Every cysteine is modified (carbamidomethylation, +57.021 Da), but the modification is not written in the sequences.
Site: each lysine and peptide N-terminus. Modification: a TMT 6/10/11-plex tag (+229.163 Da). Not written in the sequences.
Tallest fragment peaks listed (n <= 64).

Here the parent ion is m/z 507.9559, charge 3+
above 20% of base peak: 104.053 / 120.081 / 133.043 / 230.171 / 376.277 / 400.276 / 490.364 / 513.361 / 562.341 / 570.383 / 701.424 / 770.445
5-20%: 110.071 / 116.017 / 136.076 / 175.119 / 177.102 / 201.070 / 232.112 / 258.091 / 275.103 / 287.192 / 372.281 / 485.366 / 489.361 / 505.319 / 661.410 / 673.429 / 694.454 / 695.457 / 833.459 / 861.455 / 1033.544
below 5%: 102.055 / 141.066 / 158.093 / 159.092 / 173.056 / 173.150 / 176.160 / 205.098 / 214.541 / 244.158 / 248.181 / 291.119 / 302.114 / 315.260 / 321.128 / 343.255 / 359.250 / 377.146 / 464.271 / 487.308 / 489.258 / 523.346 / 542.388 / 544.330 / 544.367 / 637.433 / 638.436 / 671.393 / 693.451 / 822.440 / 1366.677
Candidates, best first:
1) GLLGMCVGEK: 99%
Modified residues: only the fixed ones
Theoretical neutral mass: 1520.8461 Da
Share of listed intensity explained: 65%
Bond coverage: 9 of 9
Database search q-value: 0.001
Protein match: Peptidyl-prolyl cis-trans isomerase FKBP9 (FKBP9, O95302)
Location: 209-218
Stretches of unproven order: none
Interpreted peaks:
376.277	y1
505.319	y2
562.341	y3
661.410	y4
287.192	b1
400.276	b2
513.361	b3
570.383	b4
701.424	b5
861.455	b6
359.250	y1-NH3
487.308	y2-H2O
244.158	y2-H2O^2
544.330	y3-H2O
372.281	a2
485.366	a3
542.388	a4
673.429	a5
833.459	a6
102.055	E immonium
104.053	M immonium
133.043	C(cam) immonium
230.171	intact tag

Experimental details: Species of origin: Homo sapiens. The sample: strain: iPSC line with NKX2-1 GFP and SFTPC tdTomato reporters; material: iPSC-derived alveolar epithelial type 2 cells; genotype: doxycycline-inducible KRAS G12D in AAVS1; extract: whole proteome; tmt mix: doxycycline vs vehicle. Proteolysis: trypsin. Instrument used: Q Exactive HF-X. Fragment m/z values are singly charged equivalents where a charge could be assigned, and as recorded otherwise.